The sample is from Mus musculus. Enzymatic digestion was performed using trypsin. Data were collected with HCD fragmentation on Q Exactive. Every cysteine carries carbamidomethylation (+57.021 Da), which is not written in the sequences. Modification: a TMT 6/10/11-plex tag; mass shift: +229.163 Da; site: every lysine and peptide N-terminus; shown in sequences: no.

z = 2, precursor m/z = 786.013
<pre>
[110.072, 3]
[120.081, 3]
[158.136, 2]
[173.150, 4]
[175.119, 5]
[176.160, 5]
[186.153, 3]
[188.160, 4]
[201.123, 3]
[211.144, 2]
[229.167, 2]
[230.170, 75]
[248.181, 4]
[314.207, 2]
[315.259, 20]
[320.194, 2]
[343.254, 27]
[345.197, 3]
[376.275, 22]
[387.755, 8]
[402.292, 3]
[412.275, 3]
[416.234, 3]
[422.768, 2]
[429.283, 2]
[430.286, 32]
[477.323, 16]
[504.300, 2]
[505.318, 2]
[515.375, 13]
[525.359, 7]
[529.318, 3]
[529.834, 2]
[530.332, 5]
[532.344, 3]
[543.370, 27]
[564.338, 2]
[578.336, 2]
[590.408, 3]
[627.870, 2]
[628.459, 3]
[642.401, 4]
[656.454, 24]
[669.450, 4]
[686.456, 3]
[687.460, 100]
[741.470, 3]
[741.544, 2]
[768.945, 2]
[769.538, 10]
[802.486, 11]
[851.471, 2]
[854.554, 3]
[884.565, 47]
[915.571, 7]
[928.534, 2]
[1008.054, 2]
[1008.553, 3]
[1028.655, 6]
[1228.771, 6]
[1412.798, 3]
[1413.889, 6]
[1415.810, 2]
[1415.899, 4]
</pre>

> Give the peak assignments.
201.123 int. SI | 211.144 int. PL | 230.170 tag ion | 314.207 int. SII | 315.259 a1 | 343.254 b1 | 376.275 y1 | 402.292 a2 | 412.275 b2-H2O | 430.286 b2 | 477.323 y2 | 515.375 a3 | 525.359 b3-H2O | 543.370 b3 | 590.408 y3 | 628.459 a4 | 656.454 b4 | 669.450 y4-H2O | 687.460 y4 | 741.544 a5 | 769.538 b5 | 802.486 y5 | 884.565 b6 | 915.571 y6 | 1028.655 y7 | 1228.771 y9

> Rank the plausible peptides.
1) ISIILDPLTK, 0.99
Apparently also in the isolation window: DALLVIQWNIR, charge 2, m/z 785.47; its peaks: 175.119 y1 | 416.234 b2 | 529.318 b3 | 642.401 b4 | 741.470 b5 | 854.554 b6 | 928.534 y7